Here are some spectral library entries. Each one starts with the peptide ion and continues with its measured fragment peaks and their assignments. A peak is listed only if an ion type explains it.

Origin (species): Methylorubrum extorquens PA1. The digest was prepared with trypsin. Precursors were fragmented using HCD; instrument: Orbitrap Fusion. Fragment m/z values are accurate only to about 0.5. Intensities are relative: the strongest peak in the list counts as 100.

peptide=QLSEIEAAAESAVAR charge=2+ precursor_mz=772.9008
214.25 20 a2
225.05 6 b2-NH3
242.11 22 b2
246.04 9 y2
329.19 8 b3
416.25 8 y4
423.42 14 y9 2+
441.41 18 b4-NH3
458.27 9 b4
543.46 13 a5
554.43 12 b5-NH3
632.47 19 y6
700.29 9 b6
703.55 37 y7
764.05 100 parent-H2O 2+
845.53 31 y9
974.65 32 y10
1216.89 12 y12
Confidence: 0.99

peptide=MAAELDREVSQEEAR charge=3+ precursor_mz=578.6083
175.06 31 y1 or a2
203.08 21 b2
274.26 9 b3
552.45 11 y9 2+
609.91 2 y10 2+
631.42 7 b6
666.44 20 y11 2+
731.09 25 y12 2+
766.62 100 y13 2+
802.16 82 y14 2+
916.54 2 b8
Confidence: 0.99

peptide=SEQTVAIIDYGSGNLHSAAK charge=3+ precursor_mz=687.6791
136.16 37 immonium Y
189.13 61 a2
199.12 18 b2-H2O
217.04 55 b2
272.20 19 y3-NH3
345.17 12 b3
376.18 10 y4
428.35 25 b4-H2O
442.80 11 y9 2+
552.94 42 y11 2+
609.33 24 y6-NH3
610.19 70 y12 2+
666.95 100 y13 2+
723.63 21 y14 2+
759.34 47 y15 2+
797.58 13 y8
808.52 10 y16 2+
941.61 35 y10
1104.76 19 y11
1219.78 29 y12
1332.91 17 y13
Confidence: 0.99